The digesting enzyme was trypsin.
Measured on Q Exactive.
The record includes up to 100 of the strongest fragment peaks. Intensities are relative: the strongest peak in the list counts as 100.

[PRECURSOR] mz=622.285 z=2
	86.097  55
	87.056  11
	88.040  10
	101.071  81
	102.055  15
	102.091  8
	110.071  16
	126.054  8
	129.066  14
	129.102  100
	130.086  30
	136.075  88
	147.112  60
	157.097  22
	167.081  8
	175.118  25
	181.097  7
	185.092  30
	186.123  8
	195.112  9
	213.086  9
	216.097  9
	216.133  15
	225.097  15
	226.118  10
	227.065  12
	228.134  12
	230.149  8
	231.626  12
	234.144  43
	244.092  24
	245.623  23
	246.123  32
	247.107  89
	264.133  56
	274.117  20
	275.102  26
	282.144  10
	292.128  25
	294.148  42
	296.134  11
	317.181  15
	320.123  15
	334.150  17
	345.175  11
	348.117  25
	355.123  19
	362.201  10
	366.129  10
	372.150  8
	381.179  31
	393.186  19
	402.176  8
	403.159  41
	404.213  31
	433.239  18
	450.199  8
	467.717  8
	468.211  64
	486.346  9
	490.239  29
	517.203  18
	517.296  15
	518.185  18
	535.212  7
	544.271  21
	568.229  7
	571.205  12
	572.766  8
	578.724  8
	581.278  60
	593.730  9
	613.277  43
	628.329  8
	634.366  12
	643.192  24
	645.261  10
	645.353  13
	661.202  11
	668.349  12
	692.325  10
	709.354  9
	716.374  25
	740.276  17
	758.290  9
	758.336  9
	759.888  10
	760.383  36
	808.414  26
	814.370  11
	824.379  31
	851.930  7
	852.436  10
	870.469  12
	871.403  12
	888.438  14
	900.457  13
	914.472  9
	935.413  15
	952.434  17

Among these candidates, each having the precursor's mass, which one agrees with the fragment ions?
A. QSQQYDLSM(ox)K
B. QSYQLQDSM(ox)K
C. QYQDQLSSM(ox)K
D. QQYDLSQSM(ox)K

Answer: C, QYQDQLSSM(ox)K. Matches among the b and y ions: 4 for A, 4 for B, 9 for C and 6 for D.

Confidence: confident, 99%
Identified fragments: [(86.097, "imm(L/I)"), (88.040, "imm(D)"), (101.071, "a1"), (129.102, "y1-H2O"), (130.086, "y1-NH3"), (136.075, "imm(Y)"), (147.112, "y1"), (230.149, "y2-CH4SO"), (264.133, "a2"), (274.117, "b2-H2O"), (275.102, "b2-NH3"), (282.144, "y5-H2O++"), (292.128, "b2"), (294.148, "y2"), (317.181, "y3-CH4SO"), (372.150, "internal-QDQ"), (381.179, "y3"), (402.176, "b3-H2O"), (403.159, "b3-NH3"), (404.213, "y4-CH4SO"), (450.199, "y4-H2O"), (467.717, "y8-H2O++"), (468.211, "y4"), (517.203, "b4-H2O"), (517.296, "y5-CH4SO"), (518.185, "b4-NH3"), (535.212, "b4"), (613.277, "precursor-H2O++"), (645.261, "b5-H2O"), (645.353, "y6-CH4SO"), (692.325, "y6-NH3"), (709.354, "y6"), (760.383, "y7-CH4SO"), (824.379, "y7"), (888.438, "y8-CH4SO"), (935.413, "y8-NH3"), (952.434, "y8")]